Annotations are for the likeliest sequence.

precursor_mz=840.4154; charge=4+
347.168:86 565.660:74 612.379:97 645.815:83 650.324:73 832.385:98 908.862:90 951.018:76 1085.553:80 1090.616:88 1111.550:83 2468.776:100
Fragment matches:
b(8)	832.385
y(5)-CH4SO	612.379
y(9)	1090.616
b(3)	347.168
y(18)(2+)	1085.553
Sequence: QAFDDAIAELDTLNEESYKDSTLIM(ox)QLLR 0.60
Neutral mass: 3357.632 Da

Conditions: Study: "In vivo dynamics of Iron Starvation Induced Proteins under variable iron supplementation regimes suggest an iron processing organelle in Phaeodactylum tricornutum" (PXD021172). Derived from Phaeodactylum tricornutum. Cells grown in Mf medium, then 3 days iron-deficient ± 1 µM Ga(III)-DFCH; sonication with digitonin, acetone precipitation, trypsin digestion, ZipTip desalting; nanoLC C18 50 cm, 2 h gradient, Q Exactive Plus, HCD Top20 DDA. Experimental condition: material: cells. The digest was prepared with trypsin. Acquisition was done on Q Exactive Plus.